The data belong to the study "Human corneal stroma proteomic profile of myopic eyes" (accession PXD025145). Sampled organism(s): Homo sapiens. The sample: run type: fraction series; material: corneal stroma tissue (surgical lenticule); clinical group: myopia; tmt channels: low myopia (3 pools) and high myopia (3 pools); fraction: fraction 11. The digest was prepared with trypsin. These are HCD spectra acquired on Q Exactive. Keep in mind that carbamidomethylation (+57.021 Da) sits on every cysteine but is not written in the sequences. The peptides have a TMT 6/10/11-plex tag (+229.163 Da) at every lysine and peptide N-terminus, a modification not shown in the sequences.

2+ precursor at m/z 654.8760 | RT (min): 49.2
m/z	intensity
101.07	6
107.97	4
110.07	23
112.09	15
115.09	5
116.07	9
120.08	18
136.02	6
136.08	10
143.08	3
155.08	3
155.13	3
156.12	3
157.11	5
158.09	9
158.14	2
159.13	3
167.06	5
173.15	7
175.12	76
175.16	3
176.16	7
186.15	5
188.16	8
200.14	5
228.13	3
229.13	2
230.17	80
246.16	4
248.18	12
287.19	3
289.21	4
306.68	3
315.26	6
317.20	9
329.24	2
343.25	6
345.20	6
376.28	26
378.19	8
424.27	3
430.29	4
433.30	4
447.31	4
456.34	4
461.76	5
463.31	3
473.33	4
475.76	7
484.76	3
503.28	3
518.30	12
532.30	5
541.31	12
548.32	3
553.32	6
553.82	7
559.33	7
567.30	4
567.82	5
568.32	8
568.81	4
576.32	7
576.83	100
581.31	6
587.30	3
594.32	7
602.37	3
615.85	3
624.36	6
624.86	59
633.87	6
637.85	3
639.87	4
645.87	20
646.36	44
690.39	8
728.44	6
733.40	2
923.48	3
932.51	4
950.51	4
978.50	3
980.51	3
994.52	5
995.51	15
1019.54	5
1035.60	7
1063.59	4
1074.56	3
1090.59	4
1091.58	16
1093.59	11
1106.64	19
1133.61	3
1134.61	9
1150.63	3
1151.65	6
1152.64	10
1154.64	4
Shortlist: {"SLEQLQLAR plus a sodium ion in place of a proton (+21.982 Da), site not determined": "90%"}
Matched peaks: 175.12 (y1 +R) | 246.16 (y2 +A) | 728.44 (y6) | 317.20 (b1 +S) | 430.29 (b2 +L) | 581.31 (b3 +E(na)) | 950.51 (b6 +QLQ) | 1063.59 (b7 +L) | 157.11 (y1-18) | 158.09 (y1-17) | 229.13 (y2-17) | 289.21 (a1) | 553.32 (a3) | 1035.60 (a7) | 645.87 (precursor-18^2+) | 646.36 (precursor-17^2+) | 101.07 (imm(Q)) | 112.09 (imm(R-17)) | 230.17 (tag ion)